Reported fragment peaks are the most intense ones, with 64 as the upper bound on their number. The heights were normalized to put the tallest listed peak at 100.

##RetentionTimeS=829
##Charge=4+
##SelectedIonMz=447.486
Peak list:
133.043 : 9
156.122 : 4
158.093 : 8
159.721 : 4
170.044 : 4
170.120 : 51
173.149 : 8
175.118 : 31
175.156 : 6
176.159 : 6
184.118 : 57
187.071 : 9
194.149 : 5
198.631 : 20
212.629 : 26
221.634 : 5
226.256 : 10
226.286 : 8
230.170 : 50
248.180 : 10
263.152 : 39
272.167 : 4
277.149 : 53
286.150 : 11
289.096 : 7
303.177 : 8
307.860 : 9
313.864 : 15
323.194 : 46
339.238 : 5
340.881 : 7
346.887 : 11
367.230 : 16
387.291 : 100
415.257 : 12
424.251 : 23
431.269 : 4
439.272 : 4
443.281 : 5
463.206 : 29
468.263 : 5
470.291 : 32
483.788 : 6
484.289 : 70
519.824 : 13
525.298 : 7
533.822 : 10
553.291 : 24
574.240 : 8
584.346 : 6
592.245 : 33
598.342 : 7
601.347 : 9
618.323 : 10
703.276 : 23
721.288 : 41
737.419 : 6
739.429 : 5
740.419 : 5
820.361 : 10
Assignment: (tmt)-H(cam)GEK(tmt)VEEC(cam)QR (0.55) or (tmt)-HGE(cam)K(tmt)VEEC(cam)QR (0.35)
Source protein: Plectin (PLEC, Q15149)
Matched peaks (top candidate):
mz,ion
133.04,Imm-C(cam)
158.09,y_1-NH3
175.12,y_1
212.63,b_1^2
230.17,whole tag
286.15,y_2-NH3
303.18,y_2
323.19,b_4^3
424.25,b_1
463.21,y_3
484.29,b_4^2
533.82,b_5^2
574.24,y_4-H2O
592.25,y_4
598.34,b_6^2
703.28,y_5-H2O
721.29,y_5
820.36,y_6

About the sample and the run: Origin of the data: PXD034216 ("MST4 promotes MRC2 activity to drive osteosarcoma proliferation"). The sample originates from Homo sapiens. Enzyme: trypsin. Instrument used: Orbitrap Fusion. Fragmentation used: HCD.